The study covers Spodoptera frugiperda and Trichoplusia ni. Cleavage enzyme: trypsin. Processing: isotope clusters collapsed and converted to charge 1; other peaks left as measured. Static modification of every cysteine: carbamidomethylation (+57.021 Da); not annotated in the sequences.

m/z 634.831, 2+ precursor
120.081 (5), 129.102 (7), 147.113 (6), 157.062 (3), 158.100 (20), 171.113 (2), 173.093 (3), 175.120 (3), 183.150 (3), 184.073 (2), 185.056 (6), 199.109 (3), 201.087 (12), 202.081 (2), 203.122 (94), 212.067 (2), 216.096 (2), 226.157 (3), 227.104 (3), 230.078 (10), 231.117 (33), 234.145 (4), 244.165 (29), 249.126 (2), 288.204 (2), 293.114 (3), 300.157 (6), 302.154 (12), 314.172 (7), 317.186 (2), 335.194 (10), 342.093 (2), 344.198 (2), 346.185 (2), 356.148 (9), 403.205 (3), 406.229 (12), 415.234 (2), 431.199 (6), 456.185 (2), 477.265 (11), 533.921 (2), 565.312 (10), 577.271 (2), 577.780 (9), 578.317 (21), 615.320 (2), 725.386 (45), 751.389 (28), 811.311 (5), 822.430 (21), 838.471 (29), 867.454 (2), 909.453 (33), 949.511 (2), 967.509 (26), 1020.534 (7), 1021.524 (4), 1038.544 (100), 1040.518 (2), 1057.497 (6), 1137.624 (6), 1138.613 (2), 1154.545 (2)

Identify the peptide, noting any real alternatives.
MVAELFTAATSK
Certainty: confident, 99%

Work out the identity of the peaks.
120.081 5 F immonium
129.102 7 y1-18
147.113 6 y1
157.062 3 unassigned
158.100 20 unassigned
171.113 2 int VA
173.093 3 int TA
175.120 3 unassigned
183.150 3 unassigned
184.073 2 unassigned
185.056 6 unassigned
199.109 3 unassigned
201.087 12 int AE
202.081 2 unassigned
203.122 94 a2
212.067 2 unassigned
216.096 2 unassigned
226.157 3 unassigned
227.104 3 unassigned
230.078 10 unassigned
231.117 33 b2
234.145 4 y2
244.165 29 unassigned
249.126 2 int FT
288.204 2 unassigned
293.114 3 unassigned
300.157 6 int VAE
302.154 12 b3
314.172 7 int AEL
317.186 2 y3-18
335.194 10 y3
342.093 2 unassigned
344.198 2 unassigned
346.185 2 unassigned
356.148 9 unassigned
403.205 3 a4
406.229 12 y4
415.234 2 unassigned
431.199 6 b4
456.185 2 unassigned
477.265 11 y5
533.921 2 unassigned
565.312 10 unassigned
577.271 2 unassigned
577.780 9 unassigned
578.317 21 y6
615.320 2 unassigned
725.386 45 y7
751.389 28 unassigned
811.311 5 unassigned
822.430 21 unassigned
838.471 29 y8
867.454 2 unassigned
909.453 33 unassigned
949.511 2 y9-18
967.509 26 y9
1020.534 7 y10-18
1021.524 4 y10-17
1038.544 100 y10
1040.518 2 unassigned
1057.497 6 unassigned
1137.624 6 y11
1138.613 2 unassigned
1154.545 2 unassigned